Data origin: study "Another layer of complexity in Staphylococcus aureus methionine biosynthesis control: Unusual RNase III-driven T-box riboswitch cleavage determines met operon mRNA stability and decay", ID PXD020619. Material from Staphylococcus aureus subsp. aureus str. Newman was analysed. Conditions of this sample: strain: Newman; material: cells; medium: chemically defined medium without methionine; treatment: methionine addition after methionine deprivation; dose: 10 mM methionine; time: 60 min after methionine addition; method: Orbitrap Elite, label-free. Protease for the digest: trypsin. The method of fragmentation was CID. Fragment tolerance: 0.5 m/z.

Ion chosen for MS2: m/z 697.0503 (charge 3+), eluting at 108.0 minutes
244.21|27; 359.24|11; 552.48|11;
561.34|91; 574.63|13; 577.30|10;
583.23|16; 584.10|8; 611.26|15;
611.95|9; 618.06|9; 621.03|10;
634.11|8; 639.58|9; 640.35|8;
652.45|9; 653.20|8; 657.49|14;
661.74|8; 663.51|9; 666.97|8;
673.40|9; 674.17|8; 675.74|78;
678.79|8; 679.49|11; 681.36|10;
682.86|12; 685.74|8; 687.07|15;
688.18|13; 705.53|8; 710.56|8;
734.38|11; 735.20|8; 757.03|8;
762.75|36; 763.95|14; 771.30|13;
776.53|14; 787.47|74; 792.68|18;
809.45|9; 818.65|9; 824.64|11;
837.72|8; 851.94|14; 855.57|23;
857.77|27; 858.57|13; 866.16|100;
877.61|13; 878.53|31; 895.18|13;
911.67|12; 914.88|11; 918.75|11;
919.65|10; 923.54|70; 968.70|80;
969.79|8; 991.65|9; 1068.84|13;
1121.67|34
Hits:
1) [+57.0215]-SLINKEILPFTAQAFDPK	low
2) SLINK[+57.0215]EILPFTAQAFDPK	very low
The fragments leave the site open.
Measured neutral mass: 2088.129 Da
Labelled peaks, assuming the first:
* 244.21 = y(2)
* 359.24 = y(3)
* 561.34 = y(10)^2
* 577.30 = y(5)
* 618.06 = y(11)^2
* 657.49 = b(11)^2
* 705.53 = y(6)
* 757.03 = b(13)^2
* 776.53 = y(7)
* 792.68 = b(14)^2
* 837.72 = b(7)-18
* 855.57 = b(7)
* 866.16 = b(15)^2
* 877.61 = y(8)
* 923.54 = b(16)^2
* 968.70 = b(8)
* 969.79 = b(8) isotope
* 1121.67 = y(10)